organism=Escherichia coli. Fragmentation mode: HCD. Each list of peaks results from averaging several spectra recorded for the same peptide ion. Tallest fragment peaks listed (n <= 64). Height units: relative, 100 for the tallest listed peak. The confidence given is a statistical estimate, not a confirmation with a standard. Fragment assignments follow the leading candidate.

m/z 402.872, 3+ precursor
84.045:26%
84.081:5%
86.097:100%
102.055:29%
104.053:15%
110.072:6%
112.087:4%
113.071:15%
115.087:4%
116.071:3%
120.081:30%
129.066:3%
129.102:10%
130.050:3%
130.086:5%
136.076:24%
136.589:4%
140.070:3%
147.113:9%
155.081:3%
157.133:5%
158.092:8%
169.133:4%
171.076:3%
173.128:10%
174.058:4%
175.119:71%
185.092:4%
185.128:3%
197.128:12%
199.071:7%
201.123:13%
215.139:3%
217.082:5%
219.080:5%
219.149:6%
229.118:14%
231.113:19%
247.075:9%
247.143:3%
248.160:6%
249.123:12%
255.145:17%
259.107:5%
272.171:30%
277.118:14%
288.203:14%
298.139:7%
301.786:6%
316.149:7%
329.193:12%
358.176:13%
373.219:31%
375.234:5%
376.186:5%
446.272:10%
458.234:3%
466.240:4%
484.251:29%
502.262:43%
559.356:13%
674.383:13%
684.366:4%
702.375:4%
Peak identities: 175.119 -> y1 | 272.171 -> y2 | 136.589 -> y2²⁺ | 373.219 -> y3 | 502.262 -> y4 | 702.375 -> y6 | 277.118 -> b2 | 376.186 -> b3 | 158.092 -> y1-NH3 | 255.145 -> y2-NH3 | 484.251 -> y4-H2O | 684.366 -> y6-H2O | 259.107 -> b2-H2O | 358.176 -> b3-H2O | 102.055 -> a1 | 249.123 -> a2 | 173.128 -> internal SL-CO | 199.071 -> internal ES-H2O | 201.123 -> internal SL | 217.082 -> internal ES | 219.149 -> internal FV-CO | 229.118 -> internal VE | 247.143 -> internal FV | 298.139 -> internal VES-H2O | 316.149 -> internal VES | 84.045 -> imm E-H2O | 86.097 -> imm L/I | 112.087 -> imm R-NH3 | 120.081 -> imm F
Putative IDs:
#1 EFVESLETPR (confidence 99%)
Calculated monoisotopic mass: 1205.5928 Da | Source protein: 6-phosphogluconate dehydrogenase, decarboxylating (gnd, P00350) | Location: 59-68 | Organism: Escherichia coli | Order not shown by the fragments: E1-F2, S5-L6